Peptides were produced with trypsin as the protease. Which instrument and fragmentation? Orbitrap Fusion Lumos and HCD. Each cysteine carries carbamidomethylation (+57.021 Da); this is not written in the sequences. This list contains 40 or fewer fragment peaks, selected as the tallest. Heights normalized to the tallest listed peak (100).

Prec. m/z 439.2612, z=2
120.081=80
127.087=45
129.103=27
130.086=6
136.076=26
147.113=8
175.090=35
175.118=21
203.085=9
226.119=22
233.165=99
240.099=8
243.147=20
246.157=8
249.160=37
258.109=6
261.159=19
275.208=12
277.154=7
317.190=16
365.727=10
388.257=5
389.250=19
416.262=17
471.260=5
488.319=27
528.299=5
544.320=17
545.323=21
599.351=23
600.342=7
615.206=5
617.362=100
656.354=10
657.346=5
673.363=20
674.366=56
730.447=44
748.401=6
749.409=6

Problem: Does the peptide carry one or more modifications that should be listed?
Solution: No, nothing to report.

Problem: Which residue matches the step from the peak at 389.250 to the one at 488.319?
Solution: The peaks are 99.069 apart, matching valine (V) with residue mass 99.068.

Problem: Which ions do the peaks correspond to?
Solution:
120.081	imm. F
129.103	y1-H2O
130.086	y1-NH3
147.113	y1
233.165	a2
243.147	b2-H2O
261.159	b2
275.208	y2
365.727	y6^2
389.250	y3
471.260	b4-H2O
488.319	y4
599.351	y5-H2O
617.362	y5
730.447	y6

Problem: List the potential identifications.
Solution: FLEVNKK
ID confidence: 0.99
Also possible: nothing close

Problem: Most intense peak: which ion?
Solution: Identity of m/z 617.362: y5 - the last 5 residues (EVNKK), charge 1+.